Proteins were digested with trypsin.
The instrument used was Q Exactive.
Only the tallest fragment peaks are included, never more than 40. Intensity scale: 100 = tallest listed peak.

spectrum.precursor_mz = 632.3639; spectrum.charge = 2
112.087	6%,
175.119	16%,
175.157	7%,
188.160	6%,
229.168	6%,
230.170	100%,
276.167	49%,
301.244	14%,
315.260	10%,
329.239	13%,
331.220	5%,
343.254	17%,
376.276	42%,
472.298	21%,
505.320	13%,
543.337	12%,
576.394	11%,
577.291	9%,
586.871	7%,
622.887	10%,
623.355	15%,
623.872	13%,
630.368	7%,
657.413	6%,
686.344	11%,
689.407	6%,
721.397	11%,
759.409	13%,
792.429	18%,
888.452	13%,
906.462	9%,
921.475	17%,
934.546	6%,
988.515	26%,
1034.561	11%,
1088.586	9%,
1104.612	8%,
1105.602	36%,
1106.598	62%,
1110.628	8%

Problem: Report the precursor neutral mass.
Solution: 1262.713 Da, i.e. (m/z − 1.00728) × 2.

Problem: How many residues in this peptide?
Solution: A total of 7 residues.

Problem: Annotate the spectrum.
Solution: {"y1 +K[TMT6plex]": 376.28, "y2 +E": 505.32, "y4 +SE": 721.40, "y5 +A": 792.43, "y6 +E": 921.48, "b1 +[TMT6plex]-L": 343.25, "b2 +E": 472.30, "b3 +A": 543.34, "b4 +S": 630.37, "b5 +E": 759.41, "b6 +E": 888.45, "a1": 315.26, "precursor-18^2": 623.36, "tag ion": 230.17}

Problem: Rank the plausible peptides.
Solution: [TMT6plex]-LEASEEK[TMT6plex]
P(correct): 0.99

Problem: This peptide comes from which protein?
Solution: Histidine--tRNA ligase, cytoplasmic (Hars1, Q61035), residues 397 to 403.